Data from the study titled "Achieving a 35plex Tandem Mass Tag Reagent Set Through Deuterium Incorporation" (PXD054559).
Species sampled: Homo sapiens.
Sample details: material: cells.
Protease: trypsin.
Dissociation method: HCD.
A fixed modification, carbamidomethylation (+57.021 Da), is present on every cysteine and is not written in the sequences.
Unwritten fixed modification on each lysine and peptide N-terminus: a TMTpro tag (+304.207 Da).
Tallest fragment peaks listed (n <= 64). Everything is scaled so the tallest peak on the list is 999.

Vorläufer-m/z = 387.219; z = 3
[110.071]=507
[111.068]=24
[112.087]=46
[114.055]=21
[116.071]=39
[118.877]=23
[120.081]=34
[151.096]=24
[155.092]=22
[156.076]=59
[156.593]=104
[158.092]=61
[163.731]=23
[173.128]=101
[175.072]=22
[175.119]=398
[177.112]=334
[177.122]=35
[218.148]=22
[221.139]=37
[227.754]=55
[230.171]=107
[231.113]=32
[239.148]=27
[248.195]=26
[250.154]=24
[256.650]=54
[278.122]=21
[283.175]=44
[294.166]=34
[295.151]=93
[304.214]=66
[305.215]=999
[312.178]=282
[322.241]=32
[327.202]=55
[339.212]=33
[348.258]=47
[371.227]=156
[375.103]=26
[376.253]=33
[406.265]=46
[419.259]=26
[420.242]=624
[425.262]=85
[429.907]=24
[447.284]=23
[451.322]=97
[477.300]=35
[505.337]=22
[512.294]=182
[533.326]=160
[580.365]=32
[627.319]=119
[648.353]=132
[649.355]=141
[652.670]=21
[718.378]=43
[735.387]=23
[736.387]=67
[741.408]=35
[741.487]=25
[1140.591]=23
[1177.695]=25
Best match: DLDSLHR
Reliability: 99%
Also possible: n/a
Calculated monoisotopic mass: 1158.6318 Da
Share of listed intensity explained: 63%
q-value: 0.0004
Organism: Homo sapiens
Neutral mass: 1158.635 Da
Explained peaks: [(110.071, "imm H"), (112.087, "imm R-NH3"), (156.593, "y2 2+"), (158.092, "y1-NH3"), (175.119, "y1"), (256.650, "y4 2+"), (294.166, "y2-H2O"), (295.151, "y2-NH3"), (305.215, "intact tag"), (312.178, "y2"), (420.242, "b1"), (425.262, "y3"), (512.294, "y4"), (533.326, "b2"), (627.319, "y5"), (648.353, "b3"), (735.387, "b4")]